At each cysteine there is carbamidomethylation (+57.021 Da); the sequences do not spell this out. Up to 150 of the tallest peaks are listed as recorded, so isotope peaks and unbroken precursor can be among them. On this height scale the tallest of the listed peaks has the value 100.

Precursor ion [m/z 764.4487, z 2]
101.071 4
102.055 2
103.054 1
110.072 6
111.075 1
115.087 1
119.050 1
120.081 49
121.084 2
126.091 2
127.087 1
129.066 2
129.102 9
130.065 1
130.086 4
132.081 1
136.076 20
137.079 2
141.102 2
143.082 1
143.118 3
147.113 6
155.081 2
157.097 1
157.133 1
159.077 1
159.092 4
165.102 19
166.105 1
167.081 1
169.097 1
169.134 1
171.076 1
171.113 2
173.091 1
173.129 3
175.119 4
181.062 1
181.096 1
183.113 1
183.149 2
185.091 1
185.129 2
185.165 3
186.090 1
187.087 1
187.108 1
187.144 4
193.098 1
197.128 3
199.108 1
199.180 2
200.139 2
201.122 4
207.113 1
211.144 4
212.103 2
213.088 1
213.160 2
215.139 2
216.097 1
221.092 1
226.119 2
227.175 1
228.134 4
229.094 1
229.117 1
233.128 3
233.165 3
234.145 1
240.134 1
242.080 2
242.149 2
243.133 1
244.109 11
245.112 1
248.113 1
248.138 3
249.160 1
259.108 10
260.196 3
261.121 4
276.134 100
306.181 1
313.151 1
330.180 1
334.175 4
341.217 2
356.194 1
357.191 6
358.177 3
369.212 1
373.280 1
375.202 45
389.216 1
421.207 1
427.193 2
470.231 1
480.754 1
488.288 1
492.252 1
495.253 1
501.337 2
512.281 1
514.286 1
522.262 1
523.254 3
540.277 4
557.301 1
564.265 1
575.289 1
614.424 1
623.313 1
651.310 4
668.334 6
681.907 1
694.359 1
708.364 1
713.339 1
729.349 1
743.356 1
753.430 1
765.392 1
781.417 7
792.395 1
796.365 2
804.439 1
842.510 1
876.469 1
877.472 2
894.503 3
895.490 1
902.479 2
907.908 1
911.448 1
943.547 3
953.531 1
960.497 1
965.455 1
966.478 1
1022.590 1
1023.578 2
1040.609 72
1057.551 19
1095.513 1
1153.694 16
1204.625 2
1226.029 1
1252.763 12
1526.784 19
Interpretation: FQVLPTNNLQILK
Chance of being right: 0.99
Alternative assignments: none
Precursor error: +0.5 ppm
Intensity explained: 62%
Cleavages seen: 10 of 12
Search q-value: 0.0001
Residues whose order the peaks leave open: F1-Q2
What each peak is: 101.071 is imm. Q, 120.081 is imm. F, 121.084 is imm. F isotope, 129.102 is y1-H2O, 130.086 is y1-NH3, 147.113 is y1, 171.113 is int PT-CO, 181.096 is int PT-H2O, 183.149 is int LP-CO, 185.165 is int VL-CO, 199.108 is int PT, 199.180 is int IL-CO, 200.139 is int QV-CO, 211.144 is int LP, 213.160 is int VL, 216.097 is int TN, 227.175 is int IL, 228.134 is int QV, 229.094 is int NN, 242.149 is int LQ, 248.138 is a2, 259.108 is b2-NH3, 260.196 is y2, 276.134 is b2, 313.151 is int PTN, 341.217 is int QVL, 356.194 is int NLQ, 357.191 is b3-H2O, 358.177 is b3-NH3, 373.280 is y3, 375.202 is b3, 427.193 is int PTNN, 488.288 is b4, 501.337 is y4, 540.277 is int PTNNL, 614.424 is y5, 668.334 is int PTNNLQ, 681.907 is y12-H2O^2, 842.510 is y7, 943.547 is y8, 1022.590 is y9-H2O, 1023.578 is y9-NH3, 1040.609 is y9, 1153.694 is y10, 1252.763 is y11

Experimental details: The specimen is from Danio rerio. Recorded for this sample: material: larval heads. Protease: trypsin. Instrument: Q Exactive. Where isotope peaks gave a fragment's charge, it was converted to its singly charged m/z.